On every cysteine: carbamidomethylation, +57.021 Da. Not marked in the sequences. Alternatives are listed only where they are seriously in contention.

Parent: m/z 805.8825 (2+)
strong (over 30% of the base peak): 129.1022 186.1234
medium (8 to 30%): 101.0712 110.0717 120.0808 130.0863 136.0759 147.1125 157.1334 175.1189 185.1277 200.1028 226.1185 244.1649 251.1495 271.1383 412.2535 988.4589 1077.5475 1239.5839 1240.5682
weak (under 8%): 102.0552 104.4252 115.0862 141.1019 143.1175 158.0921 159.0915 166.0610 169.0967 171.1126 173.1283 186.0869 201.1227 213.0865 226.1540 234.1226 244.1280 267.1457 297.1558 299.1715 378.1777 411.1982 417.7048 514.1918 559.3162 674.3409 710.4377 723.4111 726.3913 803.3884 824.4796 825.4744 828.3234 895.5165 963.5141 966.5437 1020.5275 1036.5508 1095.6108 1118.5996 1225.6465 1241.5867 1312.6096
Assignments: 147.1125 y1 +K | 244.1649 y2 +P | 412.2535 y4 +PA | 726.3913 y6 +WQ | 1239.5839 y10 | 129.1022 y1-H2O | 130.0863 y1-NH3 | 226.1540 y2-H2O | 101.0712 imm(Q) | 159.0915 imm(W)
Putative peptide: DAGKPDWDWQPAPK (confidence 0.90)
PTMs: none | Calculated mass: 1609.7525 Da | Precursor error: -1.3 ppm | Explained intensity: 33% | Cleavages seen: 5 of 13 | From protein: Polyribonucleotide nucleotidyltransferase (pnp, Q7WCQ0) | Species: Bordetella bronchiseptica | Stretches of unproven order: D1-K4, P5-D8, W9-Q10, P11-A12

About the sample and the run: Source organism: Bordetella bronchiseptica. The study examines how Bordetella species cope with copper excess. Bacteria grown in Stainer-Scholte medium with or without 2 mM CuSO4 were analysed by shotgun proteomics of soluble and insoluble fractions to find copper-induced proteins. Conditions of this sample: material: cells; medium: Stainer-Scholte medium. Digestion enzyme: trypsin. For these measurements the instrument was Q Exactive.